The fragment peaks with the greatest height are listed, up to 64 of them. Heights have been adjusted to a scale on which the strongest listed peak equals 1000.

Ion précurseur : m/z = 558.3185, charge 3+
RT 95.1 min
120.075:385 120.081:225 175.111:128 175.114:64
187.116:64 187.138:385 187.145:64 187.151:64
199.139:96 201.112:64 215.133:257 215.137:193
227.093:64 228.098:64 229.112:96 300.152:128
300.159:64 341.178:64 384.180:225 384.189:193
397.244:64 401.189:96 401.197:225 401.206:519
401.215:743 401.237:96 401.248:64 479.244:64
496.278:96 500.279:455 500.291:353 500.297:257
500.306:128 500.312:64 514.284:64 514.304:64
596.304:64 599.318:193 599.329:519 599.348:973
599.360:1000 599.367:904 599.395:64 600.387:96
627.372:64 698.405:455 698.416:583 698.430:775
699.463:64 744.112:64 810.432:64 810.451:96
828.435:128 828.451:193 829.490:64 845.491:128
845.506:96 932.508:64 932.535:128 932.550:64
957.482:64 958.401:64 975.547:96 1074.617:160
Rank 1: TLLDALNSFVVVPER 0.99
Chemical formula: C76H125N19O23
Calculated monoisotopic mass: 1671.9196 Da
Precursor error: +8.4 ppm
Cleavages seen: 9 of 14
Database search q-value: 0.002
Precursor neutral mass: 1671.934 Da
Peptide ends: one end was not made by the enzyme
Order not fixed by the main ion series: T1-L2, L3-A5, P13-R15
Assignments: immonium F at 120.081 | a2 at 187.145 | y3^2+ at 201.112 | b2 at 215.137 | internal LDA at 300.152 | y3-NH3 at 384.189 | y3 at 401.215 | b5-H2O at 496.278 | y4 at 500.279 | b5 at 514.284 | y5 at 599.348 | b6 at 627.372 | y6 at 698.416 | b8-H2O at 810.432 | b8 at 828.451 | y7 at 845.491 | y8 at 932.508 | b9-H2O at 957.482

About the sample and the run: The sample was sourced from Chlamydomonas reinhardtii. Proteins were digested with trypsin. Which instrument? TripleTOF 5600.